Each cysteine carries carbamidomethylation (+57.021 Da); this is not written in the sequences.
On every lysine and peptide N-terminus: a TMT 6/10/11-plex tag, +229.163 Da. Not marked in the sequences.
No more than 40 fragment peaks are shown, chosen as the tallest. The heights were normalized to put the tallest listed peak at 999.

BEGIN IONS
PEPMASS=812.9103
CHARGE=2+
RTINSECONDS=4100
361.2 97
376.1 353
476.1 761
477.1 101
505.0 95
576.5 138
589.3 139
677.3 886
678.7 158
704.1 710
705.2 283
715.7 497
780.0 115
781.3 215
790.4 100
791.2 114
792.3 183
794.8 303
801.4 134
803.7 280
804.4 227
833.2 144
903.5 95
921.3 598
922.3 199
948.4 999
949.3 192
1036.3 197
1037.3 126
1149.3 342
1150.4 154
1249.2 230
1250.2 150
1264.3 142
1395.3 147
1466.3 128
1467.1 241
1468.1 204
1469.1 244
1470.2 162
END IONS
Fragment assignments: 376.1 = y1, 505.0 = y2, 677.3 = y4, 792.3 = y5, 921.3 = y6, 1036.3 = y7, 1149.3 = y8, 1264.3 = y9, 361.2 = b1, 476.1 = b2, 589.3 = b3, 704.1 = b4, 833.2 = b5, 948.4 = b6, 1249.2 = b9, 803.7 = precursor-H2O^2, 477.1 = b2+i, 705.2 = b4+i, 922.3 = y6+i, 949.3 = b6+i, 1037.3 = y7+i, 1150.4 = y8+i, 1250.2 = b9+i
Candidates, best first: {"MDLDEDTAEK": 0.50, "MDIDEDTAEK": 0.50}
Observed mass: 1623.806 Da

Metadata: Species listed for the study: Homo sapiens and Mus musculus. The sample: material: hippocampus; tmt channels: Ubqln2 knockout and wild type littermates mixed; method: TMT10-plex SPS-MS3, Orbitrap Fusion; fraction: 5. Proteins were cut into peptides with trypsin. Fragmentation method: CID. The fragment scans are low resolution (about ±0.5 m/z).